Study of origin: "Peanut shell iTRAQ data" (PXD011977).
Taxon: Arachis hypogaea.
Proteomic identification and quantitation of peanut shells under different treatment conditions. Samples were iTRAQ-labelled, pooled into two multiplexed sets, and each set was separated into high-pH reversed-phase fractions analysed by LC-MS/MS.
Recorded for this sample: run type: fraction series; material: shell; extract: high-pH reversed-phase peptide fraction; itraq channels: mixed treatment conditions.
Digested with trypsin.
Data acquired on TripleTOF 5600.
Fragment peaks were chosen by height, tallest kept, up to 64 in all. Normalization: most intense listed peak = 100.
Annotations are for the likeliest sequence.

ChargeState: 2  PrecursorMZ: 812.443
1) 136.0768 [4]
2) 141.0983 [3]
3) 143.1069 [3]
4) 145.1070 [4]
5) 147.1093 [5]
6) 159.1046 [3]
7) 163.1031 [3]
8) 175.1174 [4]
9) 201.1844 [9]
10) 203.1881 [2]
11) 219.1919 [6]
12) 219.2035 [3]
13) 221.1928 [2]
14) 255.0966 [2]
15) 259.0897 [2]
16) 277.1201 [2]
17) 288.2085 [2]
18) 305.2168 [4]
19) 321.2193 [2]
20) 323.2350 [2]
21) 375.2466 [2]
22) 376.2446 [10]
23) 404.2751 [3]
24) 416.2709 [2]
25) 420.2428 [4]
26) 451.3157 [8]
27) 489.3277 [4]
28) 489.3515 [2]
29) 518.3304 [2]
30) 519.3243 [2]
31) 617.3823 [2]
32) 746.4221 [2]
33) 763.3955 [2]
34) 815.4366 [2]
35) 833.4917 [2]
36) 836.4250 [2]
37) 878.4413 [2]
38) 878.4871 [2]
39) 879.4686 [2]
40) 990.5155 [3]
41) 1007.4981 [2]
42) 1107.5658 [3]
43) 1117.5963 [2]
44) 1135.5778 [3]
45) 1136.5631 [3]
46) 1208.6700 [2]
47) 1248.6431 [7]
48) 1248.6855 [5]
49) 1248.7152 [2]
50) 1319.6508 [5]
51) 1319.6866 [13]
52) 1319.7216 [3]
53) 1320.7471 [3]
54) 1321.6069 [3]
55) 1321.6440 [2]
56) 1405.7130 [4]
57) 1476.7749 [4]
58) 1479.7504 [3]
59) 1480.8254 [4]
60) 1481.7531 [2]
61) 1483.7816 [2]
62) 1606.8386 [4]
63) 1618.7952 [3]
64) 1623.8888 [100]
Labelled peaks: 175.1174 y1+ +R | 288.2085 y2+ +L | 878.4871 y7+ | 1007.4981 y8+ +E | 1135.5778 y9+ +Q | 1248.6431 y10+ +I | 376.2446 b1+ +(+304.21)-A | 489.3277 b2+ +I | 617.3823 b3+ +Q | 746.4221 b4+ +E | 815.4366 b5-H2O+ | 1319.6866 b9-NH3+ | 1623.8888 precursor+
Leading candidate: (+304.21)-AIQESVFEQLR
Confidence: very strong
Lower-ranked matches: none in contention
Modified residues: an iTRAQ 8-plex tag on the N-terminus; Chemical formula: C65[13C]7H118N19[15N]O22; Calculated monoisotopic mass: 1622.8935 Da; Matched intensity: 49%; Backbone bonds with an ion: 6 of 10; Source protein: Transcriptional corepressor SEUSS (Ahy_A08g038130, A0A445BSY5); Residues: 461-471; Order not shown by the fragments: S5-Q9